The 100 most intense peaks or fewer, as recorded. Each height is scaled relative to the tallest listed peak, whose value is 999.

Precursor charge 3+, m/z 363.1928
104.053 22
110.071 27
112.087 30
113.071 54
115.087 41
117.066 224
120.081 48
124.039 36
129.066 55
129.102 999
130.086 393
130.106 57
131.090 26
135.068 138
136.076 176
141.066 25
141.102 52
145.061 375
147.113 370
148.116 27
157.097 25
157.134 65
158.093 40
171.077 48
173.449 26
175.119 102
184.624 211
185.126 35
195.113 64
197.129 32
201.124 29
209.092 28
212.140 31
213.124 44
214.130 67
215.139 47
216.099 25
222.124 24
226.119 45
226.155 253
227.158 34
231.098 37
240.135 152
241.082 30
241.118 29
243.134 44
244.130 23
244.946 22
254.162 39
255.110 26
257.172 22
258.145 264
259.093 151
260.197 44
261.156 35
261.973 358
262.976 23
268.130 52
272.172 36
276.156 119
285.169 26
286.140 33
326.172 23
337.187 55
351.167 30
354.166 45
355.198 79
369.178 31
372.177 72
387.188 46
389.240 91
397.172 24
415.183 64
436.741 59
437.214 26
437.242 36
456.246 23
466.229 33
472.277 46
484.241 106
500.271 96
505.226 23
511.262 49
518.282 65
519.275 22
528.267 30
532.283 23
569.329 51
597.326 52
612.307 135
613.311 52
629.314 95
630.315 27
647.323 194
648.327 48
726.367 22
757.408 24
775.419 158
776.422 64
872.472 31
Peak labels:
* 117.066 = a2
* 129.102 = y1-H2O
* 130.086 = y1-NH3
* 130.106 = y1-H2O 13C
* 131.090 = y1-NH3 13C
* 145.061 = b2
* 147.113 = y1
* 148.116 = y1 13C
* 216.099 = b3
* 226.119 = int GAP
* 258.145 = y2-H2O
* 276.156 = y2
* 337.187 = int PKE-H2O
* 354.166 = int EEI-H2O
* 355.198 = int PKE
* 369.178 = int KEE-H2O
* 372.177 = int EEI
* 387.188 = int KEE
* 389.240 = y3
* 436.741 = y7++
* 437.242 = y7++ 13C
* 484.241 = int PKEE
* 500.271 = y4-H2O
* 518.282 = y4
* 597.326 = int PKEEI
* 629.314 = y5-H2O
* 630.315 = y5-H2O 13C
* 647.323 = y5
* 648.327 = y5 13C
* 726.367 = int PKEEIE
* 757.408 = y6-H2O
* 775.419 = y6
* 776.422 = y6 13C
* 872.472 = y7
Proposed sequence: SGAPKEEIEK
Confidence: secure
Modified residues: none; Elemental formula: C46H78N12O18; Precursor mass error: +0.8 ppm; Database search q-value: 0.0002; From protein: Putative enoyl-[acyl-carrier-protein] reductase II (fabI, D5RC53); Position in protein: 247-256; Protein's organism: Fusobacterium nucleatum; Measured neutral mass: 1086.557 Da; Residues whose order the peaks leave open: S1-G2

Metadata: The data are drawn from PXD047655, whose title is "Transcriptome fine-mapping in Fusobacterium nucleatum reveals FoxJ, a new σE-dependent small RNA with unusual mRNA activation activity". The sample was taken from Fusobacterium nucleatum subsp. nucleatum ATCC 23726. Recorded for this sample: strain: ATCC 23726; material: cells; genome: NZ_CP028109.1. Peptides were generated by digestion with trypsin. How were the spectra acquired? On Orbitrap Fusion, using HCD.